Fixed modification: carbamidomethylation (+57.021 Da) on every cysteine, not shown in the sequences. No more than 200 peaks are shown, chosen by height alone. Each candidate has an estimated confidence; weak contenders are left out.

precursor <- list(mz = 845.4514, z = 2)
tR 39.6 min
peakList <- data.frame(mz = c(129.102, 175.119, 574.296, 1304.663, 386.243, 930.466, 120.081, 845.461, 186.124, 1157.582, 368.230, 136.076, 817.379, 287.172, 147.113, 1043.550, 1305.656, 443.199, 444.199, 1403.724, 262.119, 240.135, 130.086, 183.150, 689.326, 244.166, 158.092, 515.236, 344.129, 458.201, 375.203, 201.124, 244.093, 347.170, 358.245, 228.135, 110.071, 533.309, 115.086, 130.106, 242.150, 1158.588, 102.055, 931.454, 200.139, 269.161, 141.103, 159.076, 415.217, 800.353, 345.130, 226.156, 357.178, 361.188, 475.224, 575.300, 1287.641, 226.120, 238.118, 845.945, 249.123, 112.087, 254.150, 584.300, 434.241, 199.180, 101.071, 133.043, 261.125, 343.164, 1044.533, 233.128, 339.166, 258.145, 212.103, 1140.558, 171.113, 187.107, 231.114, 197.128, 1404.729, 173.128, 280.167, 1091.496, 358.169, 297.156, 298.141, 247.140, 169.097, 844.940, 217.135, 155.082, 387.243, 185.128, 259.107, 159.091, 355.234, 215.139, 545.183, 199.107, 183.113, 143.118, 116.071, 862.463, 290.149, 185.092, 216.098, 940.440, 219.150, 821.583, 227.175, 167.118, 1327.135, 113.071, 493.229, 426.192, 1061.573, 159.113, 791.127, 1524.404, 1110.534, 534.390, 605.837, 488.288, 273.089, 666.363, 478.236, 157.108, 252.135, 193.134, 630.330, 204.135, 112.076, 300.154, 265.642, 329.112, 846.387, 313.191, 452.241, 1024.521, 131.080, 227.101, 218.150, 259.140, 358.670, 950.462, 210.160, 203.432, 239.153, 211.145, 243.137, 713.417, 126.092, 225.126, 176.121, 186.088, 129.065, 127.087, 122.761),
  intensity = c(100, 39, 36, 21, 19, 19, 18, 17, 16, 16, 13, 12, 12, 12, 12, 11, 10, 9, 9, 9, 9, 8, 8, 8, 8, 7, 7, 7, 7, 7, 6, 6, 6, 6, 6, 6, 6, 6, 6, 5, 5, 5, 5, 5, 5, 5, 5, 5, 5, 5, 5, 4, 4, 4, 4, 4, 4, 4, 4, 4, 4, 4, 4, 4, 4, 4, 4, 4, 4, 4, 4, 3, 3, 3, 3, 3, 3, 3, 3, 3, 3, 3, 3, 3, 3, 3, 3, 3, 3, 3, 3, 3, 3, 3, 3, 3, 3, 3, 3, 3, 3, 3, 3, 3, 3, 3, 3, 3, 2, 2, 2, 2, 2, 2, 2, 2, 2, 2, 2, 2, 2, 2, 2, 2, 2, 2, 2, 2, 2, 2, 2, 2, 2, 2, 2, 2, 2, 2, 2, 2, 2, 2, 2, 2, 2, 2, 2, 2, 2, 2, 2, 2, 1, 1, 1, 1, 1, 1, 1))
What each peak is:
175.119: y1
290.149: y2
347.170: y3
475.224: y4
574.296: y5
689.326: y6
817.379: y7
930.466: y8
1043.550: y9
1157.582: y10
1304.663: y11
1403.724: y12
159.076: b2
287.172: b3
386.243: b4
533.309: b5
157.108: y1-H2O
158.092: y1-NH3
458.201: y4-NH3
800.353: y7-NH3
1140.558: y10-NH3
1287.641: y11-NH3
269.161: b3-H2O
368.230: b4-H2O
630.330: b6-NH3
131.080: a2
358.245: a4
343.164: QDV internal
355.234: LIQ internal
357.178: IQD internal
361.188: VFN internal
375.203: FNL internal
488.288: FNLI internal
101.071: Imm-Q
112.087: Imm-R-NH3
120.081: Imm-F
176.121: y1+i
387.243: b4+i
575.300: y5+i
1158.588: y10+i
1305.656: y11+i
1404.729: y12+i
Possible identities:
#1 TGKVFNLIQDVQGDR (confident)
Modified residues: none; Theoretical neutral mass: 1688.8846 Da; Precursor mass error: +2.2 ppm; Precursor neutral mass: 1688.888 Da; Residues whose order the peaks leave open: T1-G2

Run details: Sample conditions: run type: standard. Fragmentation used: HCD. The sample consists of synthetic peptides.